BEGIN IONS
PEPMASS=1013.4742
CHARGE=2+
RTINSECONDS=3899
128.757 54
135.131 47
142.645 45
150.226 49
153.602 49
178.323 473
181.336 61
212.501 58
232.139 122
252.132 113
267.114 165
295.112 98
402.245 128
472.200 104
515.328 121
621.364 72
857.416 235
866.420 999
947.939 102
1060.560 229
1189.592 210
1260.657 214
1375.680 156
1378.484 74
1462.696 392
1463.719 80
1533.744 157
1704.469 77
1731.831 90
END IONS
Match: MYPTASDAETDTEVLGIGR
Match probability: 99%
Lower-ranked matches: -
Monoisotopic mass: 2024.9361 Da; Precursor error: -1.1 ppm; Share of listed intensity explained: 74%; Backbone bonds with an ion: 11 of 18; Species: Rhodotorula toruloides; Observed mass: 2024.934 Da; Stretches of unproven order: P3-T4, T10-V14, G16-I17, G18-R19
Ion assignments:
y(2)	232.14
y(4)	402.25
y(5)	515.33
y(10)	1060.56
y(11)	1189.59
y(12)	1260.66
y(13)	1375.68
y(14)	1462.70
y(15)	1533.74
y(17)	1731.83
y(17)^2	866.42
y(18)^2	947.94
b(2)	295.11
y(17)-H2O^2	857.42
a(2)	267.11
internal PTASD	472.20

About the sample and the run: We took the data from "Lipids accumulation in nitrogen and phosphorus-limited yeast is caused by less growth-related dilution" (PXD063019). The study's record names Yarrowia lipolytica and Rhodotorula toruloides. The sample: strain: IFO0880; material: cells; method: label-free data-dependent acquisition, Orbitrap Fusion Lumos. Protease: trypsin. Fragmentation | HCD.